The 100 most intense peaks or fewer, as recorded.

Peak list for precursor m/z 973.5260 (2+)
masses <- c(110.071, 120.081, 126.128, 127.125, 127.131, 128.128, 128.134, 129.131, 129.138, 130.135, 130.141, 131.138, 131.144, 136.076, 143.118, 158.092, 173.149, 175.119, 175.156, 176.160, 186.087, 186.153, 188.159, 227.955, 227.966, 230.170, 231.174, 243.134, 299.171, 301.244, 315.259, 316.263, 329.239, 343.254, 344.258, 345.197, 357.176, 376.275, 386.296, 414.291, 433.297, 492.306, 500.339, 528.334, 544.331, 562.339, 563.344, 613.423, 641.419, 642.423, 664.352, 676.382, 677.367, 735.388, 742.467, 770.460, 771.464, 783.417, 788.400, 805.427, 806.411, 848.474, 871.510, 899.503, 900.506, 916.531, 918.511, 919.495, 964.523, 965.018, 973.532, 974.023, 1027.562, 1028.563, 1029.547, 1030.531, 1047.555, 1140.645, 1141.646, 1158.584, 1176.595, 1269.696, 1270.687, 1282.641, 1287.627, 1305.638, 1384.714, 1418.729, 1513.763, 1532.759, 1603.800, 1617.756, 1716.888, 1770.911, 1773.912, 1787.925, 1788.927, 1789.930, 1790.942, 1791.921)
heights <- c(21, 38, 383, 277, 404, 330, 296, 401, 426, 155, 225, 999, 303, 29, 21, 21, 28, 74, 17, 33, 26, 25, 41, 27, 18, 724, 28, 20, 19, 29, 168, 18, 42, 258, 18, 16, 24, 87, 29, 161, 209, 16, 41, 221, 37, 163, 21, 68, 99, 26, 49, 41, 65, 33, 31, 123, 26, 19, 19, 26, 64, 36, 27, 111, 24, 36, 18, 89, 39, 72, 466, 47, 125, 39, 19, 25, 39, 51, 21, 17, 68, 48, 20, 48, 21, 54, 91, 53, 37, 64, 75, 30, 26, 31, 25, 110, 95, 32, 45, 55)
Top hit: [TMT6plex]-IANLEEQLEN[Deamidated]EGK[TMT6plex] 99%
Modified residues: a TMT 6/10/11-plex tag on the N-terminus, deamidation on N10 and a TMT 6/10/11-plex tag on K13 | Calculated mass: 1945.0410 Da | Mass error: -1.8 ppm | Intensity explained: 87% | Bond coverage: 12 of 12 | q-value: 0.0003 | Precursor neutral mass: 1945.037 Da | Order not fixed by the main ion series: none
Peak labels: 126.128 reporter, 127.125 reporter, 127.131 reporter, 128.128 reporter, 128.134 reporter, 129.131 reporter, 129.138 reporter, 130.135 reporter, 130.141 reporter, 131.138 reporter, 131.144 reporter, 158.092 int AN-CO, 186.087 int AN, 230.170 cleaved tag, 231.174 cleaved tag M+1, 243.134 int LE, 299.171 int ANL, 315.259 a1, 316.263 a1 M+1, 343.254 b1, 344.258 b1 M+1, 357.176 int NLE, 376.275 y1, 386.296 a2, 414.291 b2, 433.297 y2, 500.339 a3, 528.334 b3, 544.331 y3-H2O, 562.339 y3, 563.344 y3 M+1, 613.423 a4, 641.419 b4, 642.423 b4 M+1, 677.367 y4, 742.467 a5, 770.460 b5, 771.464 b5 M+1, 788.400 y5-H2O, 806.411 y5, 871.510 a6, 899.503 b6, 900.506 b6 M+1, 919.495 y6, 964.523 precursor-H2O^2+, 965.018 precursor-NH3^2+, 973.532 precursor^2+, 1027.562 b7, 1028.563 b7 M+1, 1029.547 y7-H2O, 1030.531 y7-NH3, 1047.555 y7, 1140.645 b8, 1141.646 b8 M+1, 1158.584 y8-H2O, 1176.595 y8, 1269.696 b9, 1287.627 y9-H2O, 1305.638 y9, 1384.714 b10, 1418.729 y10, 1513.763 b11, 1532.759 y11, 1603.800 y12

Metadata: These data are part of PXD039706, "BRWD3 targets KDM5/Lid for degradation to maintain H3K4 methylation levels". This sample is of Drosophila melanogaster origin. Enzymatic digestion was performed using trypsin. Note that the data were acquired on Orbitrap Fusion with HCD fragmentation.